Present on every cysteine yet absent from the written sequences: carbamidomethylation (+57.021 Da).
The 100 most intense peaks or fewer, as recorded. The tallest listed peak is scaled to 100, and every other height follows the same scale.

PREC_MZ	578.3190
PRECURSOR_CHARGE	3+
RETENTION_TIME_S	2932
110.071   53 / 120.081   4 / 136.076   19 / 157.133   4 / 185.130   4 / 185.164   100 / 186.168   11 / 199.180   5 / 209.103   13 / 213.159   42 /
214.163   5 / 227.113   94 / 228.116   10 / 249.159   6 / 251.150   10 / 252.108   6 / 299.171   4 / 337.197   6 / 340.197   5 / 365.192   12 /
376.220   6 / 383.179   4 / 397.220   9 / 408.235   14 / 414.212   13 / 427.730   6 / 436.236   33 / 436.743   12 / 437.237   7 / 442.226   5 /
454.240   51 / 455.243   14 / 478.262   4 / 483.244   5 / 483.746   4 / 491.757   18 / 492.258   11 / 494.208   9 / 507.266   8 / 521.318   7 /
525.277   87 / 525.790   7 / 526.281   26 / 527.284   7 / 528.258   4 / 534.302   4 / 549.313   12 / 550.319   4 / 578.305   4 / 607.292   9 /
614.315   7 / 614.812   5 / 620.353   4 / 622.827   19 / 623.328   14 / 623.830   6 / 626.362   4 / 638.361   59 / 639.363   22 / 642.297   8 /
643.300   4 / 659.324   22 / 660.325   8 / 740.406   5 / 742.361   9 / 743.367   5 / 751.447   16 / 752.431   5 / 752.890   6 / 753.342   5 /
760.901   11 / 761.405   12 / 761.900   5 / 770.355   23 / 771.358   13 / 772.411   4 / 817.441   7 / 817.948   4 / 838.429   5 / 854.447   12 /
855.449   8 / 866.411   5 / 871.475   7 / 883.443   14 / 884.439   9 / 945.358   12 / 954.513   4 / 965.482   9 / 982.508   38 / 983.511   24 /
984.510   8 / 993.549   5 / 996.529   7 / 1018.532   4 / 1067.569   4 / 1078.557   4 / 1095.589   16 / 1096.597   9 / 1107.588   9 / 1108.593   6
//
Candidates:
1. VLYLHNNQLLAGGLHA: 0.99
Modifications: none
Formula: C79H125N23O21
Monoisotopic mass: 1731.9420 Da
Error: -4.0 ppm
Matched intensity: 74%
Backbone bonds with an ion: 14 of 15
Source protein: Interleukin-36 receptor antagonist protein (IL36RN, Q9UBH0)
Position in protein: 18-33
Neutral mass: 1731.935 Da
Assigned peaks: 110.07 Imm-H, 136.08 Imm-Y, 185.16 a2, 186.17 a2 M+1, 209.10 y2-H2O, 213.16 b2, 214.16 b2 M+1, 227.11 y2, 228.12 y2 M+1, 251.15 int. LH, 252.11 int. HN, 299.17 int. LAGG, 340.20 y3, 365.19 int. LHN, 376.22 b3, 397.22 y4, 414.21 int. YLH, 427.73 b7^2, 454.24 y5, 455.24 y5 M+1, 483.24 b8-NH3^2, 483.75 b8-NH3^2 M+1, 491.76 b8^2, 492.26 b8^2 M+1, 494.21 int. HNNQ, 525.28 y6, 526.28 y6 M+1, 527.28 y6 M+2, 528.26 int. YLHN, 614.32 y12-NH3^2, 614.81 y12-NH3^2 M+1, 622.83 y12^2, 623.33 y12^2 M+1, 623.83 y12^2 M+2, 626.36 b5, 638.36 y7, 639.36 y7 M+1, 740.41 b6, 751.45 y8, 760.90 y14^2, 761.41 y14^2 M+1, 761.90 y14^2 M+2, 817.44 y15^2, 817.95 y15^2 M+1, 854.45 b7, 855.45 b7 M+1, 954.51 a8, 965.48 b8-NH3, 982.51 b8, 983.51 b8 M+1, 984.51 b8 M+2, 993.55 y10, 1078.56 b9-NH3, 1095.59 b9, 1096.60 b9 M+1, 1107.59 y11, 1108.59 y11 M+1

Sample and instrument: The sample was sourced from Homo sapiens. Precursors were fragmented using HCD.